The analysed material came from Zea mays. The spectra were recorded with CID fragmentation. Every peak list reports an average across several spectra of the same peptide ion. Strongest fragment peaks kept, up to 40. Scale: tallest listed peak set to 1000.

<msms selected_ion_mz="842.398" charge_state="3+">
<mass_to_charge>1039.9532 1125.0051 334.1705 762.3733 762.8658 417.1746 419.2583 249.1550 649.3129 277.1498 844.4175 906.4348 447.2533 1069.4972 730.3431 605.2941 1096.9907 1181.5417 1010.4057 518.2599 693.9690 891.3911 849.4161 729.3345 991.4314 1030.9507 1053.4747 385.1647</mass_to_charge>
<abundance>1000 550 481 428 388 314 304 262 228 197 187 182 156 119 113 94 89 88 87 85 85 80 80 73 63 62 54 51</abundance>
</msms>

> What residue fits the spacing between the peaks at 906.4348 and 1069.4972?
The residue matching the gap of 163.0624 is tyrosine (Y), residue mass 163.0633.

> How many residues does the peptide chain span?
A total of 22 residues.

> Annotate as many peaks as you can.
518.2599 (y4+), 849.4161 (y7+), 906.4348 (y8+), 1069.4972 (y9+), 891.3911 (y15++), 991.4314 (y17++), 1039.9532 (y18++), 1125.0051 (y20++), 1181.5417 (y21++), 277.1498 (b2+), 334.1705 (b3+), 447.2533 (b4+), 1030.9507 (y18-H2O++), 249.1550 (a2+), 419.2583 (a4+)

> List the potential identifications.
YLGLPAEHPDAYEYGSIMYHAK
Chance of being right: 0.99

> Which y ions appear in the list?
y4, y7, y8, y9, y15, y17, y18, y20 and y21.